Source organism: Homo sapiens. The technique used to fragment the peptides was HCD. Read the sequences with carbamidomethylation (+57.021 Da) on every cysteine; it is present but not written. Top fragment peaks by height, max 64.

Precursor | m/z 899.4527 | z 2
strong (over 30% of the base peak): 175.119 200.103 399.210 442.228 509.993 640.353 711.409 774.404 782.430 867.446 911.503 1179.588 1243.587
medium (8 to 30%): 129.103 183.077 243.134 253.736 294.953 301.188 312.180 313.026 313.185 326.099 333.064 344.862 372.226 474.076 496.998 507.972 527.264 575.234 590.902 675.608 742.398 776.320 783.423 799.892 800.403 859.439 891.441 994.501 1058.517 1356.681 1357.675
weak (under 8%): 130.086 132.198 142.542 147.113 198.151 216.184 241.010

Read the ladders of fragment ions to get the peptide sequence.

A neutral mass of 1796.891 Da follows from the precursor at m/z 899.4527 with charge 2+.

y series from the C-terminal end, starting value H2O + H+ (19.018):
y1 175.119: +156.101 = R
y2 312.180: +137.061 = H
y3 399.210: +87.030 = S
y4 527.264: +128.054 = Q
y5 640.353: +113.089 = L/I
y7 782.430: +142.077 = a gap consistent with A + A
y9 1058.517: +276.087 = perhaps E + M(+15.99) (order unknown)
y11 1243.587: +185.070 = perhaps A + N, or G + Q (order unknown)
y12 1356.681: +113.094 = L/I
What remains between the final y ion and the whole peptide (MH+)? 441.22 = unidentified residues

Start at 1.007 (a proton) and follow the b series from the N-terminus:
b2 200.103: +199.096 = perhaps A + Q (order unknown)
b3 313.185: +113.082 = L/I
b4 442.228: +129.043 = E

Reading, N- to C-terminus: [gap 199.096]LEL[gap 185.070][gap 276.087][gap 142.077]LQSHR (unresolved stretches are given as masses). I and L are not distinguished.

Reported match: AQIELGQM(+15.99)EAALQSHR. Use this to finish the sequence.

AQ weighs 199.096, for the gap of 199.096.
GQ weighs 185.080, for the gap of 185.070.
M(+15.99)E weighs 276.078, for the gap of 276.087.
AA weighs 142.074, for the gap of 142.077.
Total: 1796.884 Da calculated, 1796.891 Da from the precursor.

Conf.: 99%
Matched peaks: y_1 = 175.12, b_2-NH3 = 183.08, b_2 = 200.10, IE internal = 243.13, y_2 = 312.18, b_3 = 313.19, y_3 = 399.21, b_4 = 442.23, y_4 = 527.26, y_5 = 640.35, y_7 = 782.43, y_14^2 = 799.89, precursor-CH4SO^2 = 867.45, y_9-CH4SO = 994.50, y_9 = 1058.52, y_11-CH4SO = 1179.59, y_11 = 1243.59, y_12 = 1356.68, y_12 isotope = 1357.68